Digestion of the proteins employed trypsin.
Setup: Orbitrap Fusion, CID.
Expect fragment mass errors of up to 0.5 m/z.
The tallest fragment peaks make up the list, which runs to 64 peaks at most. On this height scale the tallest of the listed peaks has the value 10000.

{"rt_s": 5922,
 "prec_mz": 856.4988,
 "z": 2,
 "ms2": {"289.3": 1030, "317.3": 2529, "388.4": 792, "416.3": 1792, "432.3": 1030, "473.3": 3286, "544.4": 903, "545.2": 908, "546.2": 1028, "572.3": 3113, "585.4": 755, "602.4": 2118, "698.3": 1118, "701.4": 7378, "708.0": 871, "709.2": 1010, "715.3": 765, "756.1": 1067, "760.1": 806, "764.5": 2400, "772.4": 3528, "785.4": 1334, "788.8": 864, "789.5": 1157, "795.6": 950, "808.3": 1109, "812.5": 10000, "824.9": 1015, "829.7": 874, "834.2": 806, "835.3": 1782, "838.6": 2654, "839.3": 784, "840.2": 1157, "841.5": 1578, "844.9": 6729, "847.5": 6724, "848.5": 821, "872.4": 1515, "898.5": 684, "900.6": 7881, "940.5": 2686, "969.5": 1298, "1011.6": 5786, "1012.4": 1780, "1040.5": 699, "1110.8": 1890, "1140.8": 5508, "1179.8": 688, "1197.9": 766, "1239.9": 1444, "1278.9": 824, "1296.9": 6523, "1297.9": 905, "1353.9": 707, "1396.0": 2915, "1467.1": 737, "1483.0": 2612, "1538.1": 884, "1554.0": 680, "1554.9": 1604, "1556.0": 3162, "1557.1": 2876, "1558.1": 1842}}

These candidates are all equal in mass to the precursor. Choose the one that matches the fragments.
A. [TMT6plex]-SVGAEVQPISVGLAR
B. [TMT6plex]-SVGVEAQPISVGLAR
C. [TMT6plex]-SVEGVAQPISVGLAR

B ([TMT6plex]-SVGVEAQPISVGLAR).

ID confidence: almost certain
Peak annotations:
mz,ion
602.4,y6
715.3,y7
812.5,y8
940.5,y9
1011.6,y10
1140.8,y11
1239.9,y12
317.3,b1
473.3,b3
572.3,b4
701.4,b5
772.4,b6
900.6,b7
1110.8,b9
1353.9,b12
585.4,y6-NH3
1179.8,b10-H2O
289.3,a1
388.4,a2
544.4,a4
969.5,a8
416.3,y4 or b2
1296.9,y13 or b11
847.5,prec-H2O++